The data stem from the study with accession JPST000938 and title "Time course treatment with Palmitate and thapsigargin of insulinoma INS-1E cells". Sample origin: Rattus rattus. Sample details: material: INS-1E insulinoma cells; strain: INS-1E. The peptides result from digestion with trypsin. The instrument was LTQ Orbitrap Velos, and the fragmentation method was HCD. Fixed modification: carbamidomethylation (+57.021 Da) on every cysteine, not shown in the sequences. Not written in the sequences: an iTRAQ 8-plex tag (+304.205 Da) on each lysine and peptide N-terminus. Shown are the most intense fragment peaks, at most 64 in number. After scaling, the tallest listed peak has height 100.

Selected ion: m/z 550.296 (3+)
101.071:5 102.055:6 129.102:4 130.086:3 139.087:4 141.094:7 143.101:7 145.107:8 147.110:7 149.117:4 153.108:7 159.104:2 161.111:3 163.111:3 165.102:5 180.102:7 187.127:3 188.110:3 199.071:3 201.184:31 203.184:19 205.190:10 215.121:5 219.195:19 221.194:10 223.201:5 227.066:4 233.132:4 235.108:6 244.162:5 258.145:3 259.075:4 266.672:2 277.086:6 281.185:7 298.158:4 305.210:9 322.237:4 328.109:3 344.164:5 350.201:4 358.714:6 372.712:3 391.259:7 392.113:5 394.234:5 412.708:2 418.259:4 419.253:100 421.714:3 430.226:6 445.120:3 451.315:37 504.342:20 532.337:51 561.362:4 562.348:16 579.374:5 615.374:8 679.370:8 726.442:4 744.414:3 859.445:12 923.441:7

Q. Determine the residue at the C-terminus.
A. Residue: lysine (K).

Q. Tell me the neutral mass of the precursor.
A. The expression (m/z − 1.00728) × 3 evaluates to 1647.866 Da.

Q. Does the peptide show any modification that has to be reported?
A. Yes, specifically oxidation on M3.

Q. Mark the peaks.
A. {"451.315": "y1 +K", "579.374": "y2 +Q", "726.442": "y3 +F", "419.253": "b1 +N", "532.337": "b2 +L", "679.370": "b3 +M[+15.9949]", "923.441": "b5 +ED", "561.362": "y2-H2O", "562.348": "y2-NH3", "615.374": "b3-CH4SO", "744.414": "b4-CH4SO", "859.445": "b5-CH4SO", "391.259": "a1", "504.342": "a2", "259.075": "internal-M[+15.9949]E-H2O", "277.086": "internal-M[+15.9949]E", "392.113": "internal-M[+15.9949]ED", "101.071": "Imm-Q", "102.055": "Imm-E", "305.210": "tag ion"}

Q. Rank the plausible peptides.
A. NLM[+15.9949]EDFQK, probability 99%

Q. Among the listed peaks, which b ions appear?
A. b1, b2, b3 and b5.

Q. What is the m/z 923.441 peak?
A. m/z 923.441 is b5: the first 5 residues (NLMED), charge 1+.

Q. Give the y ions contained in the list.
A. y1, y2 and y3.